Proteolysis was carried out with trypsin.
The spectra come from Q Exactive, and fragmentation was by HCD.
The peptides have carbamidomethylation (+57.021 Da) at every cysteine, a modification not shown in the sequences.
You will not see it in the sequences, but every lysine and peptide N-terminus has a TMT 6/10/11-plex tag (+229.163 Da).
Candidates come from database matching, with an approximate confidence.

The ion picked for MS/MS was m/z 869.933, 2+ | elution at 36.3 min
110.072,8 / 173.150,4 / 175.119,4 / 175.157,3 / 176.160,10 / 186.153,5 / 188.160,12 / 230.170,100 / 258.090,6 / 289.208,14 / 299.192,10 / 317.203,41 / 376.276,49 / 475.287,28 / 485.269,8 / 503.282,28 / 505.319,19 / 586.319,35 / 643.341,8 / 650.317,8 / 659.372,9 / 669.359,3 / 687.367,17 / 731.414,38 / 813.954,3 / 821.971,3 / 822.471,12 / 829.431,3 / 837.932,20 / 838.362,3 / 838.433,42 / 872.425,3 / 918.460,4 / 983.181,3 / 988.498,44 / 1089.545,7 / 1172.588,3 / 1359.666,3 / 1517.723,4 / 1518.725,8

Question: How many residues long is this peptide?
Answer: Its length is 10 residues.

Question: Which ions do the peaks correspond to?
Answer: 376.276 [y1 +K]; 505.319 [y2 +E]; 731.414 [y4 +PE]; 988.498 [y6 +PC]; 1089.545 [y7 +T]; 317.203 [b1 +S]; 503.282 [b2 +W]; 650.317 [b3 +M[+15.9949]]; 1172.588 [y8-CH4SO]; 485.269 [b2-H2O]; 586.319 [b3-CH4SO]; 687.367 [b4-CH4SO]; 289.208 [a1]; 475.287 [a2]; 837.932 [precursor-CH4SO^2+]; 258.090 [internal PC]; 230.170 [tag ion]

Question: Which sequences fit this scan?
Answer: SWM[+15.9949]TPCPEEK
How sure: confident, 99%

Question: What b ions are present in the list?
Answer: b1, b2 and b3.

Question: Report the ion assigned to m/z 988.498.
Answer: The m/z 988.498 peak is y6, meaning the last 6 residues (PCPEEK), charge 1+.

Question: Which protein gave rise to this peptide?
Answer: Phosphatidylinositol-glycan-specific phospholipase D (Gpld1, O70362), residues 774 to 783.

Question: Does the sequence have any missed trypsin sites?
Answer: There are none.